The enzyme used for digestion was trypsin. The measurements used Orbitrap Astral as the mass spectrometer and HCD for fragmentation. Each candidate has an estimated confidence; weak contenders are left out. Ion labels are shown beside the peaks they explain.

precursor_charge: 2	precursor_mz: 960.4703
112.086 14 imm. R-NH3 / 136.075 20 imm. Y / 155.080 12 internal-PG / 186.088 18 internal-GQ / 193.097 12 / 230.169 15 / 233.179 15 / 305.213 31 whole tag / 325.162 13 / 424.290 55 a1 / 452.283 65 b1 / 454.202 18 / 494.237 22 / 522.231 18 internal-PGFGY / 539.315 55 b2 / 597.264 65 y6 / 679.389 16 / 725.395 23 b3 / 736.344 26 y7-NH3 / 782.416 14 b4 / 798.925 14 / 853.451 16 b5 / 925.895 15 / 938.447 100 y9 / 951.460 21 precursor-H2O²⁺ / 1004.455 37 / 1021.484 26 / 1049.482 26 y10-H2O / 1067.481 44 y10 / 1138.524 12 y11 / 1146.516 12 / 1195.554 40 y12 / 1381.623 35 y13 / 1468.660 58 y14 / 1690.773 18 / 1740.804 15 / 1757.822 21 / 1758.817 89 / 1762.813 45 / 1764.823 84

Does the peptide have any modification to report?
Yes (a TMTpro tag on the N-terminus).

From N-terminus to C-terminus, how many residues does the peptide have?
It has 15 residues.

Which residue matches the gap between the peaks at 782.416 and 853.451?
They sit 71.035 apart, and that matches alanine (A) (residue mass 71.037).

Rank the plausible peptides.
(tmtpro)-FSWGAEGQRPGFGYG
Conf.: confident, 99%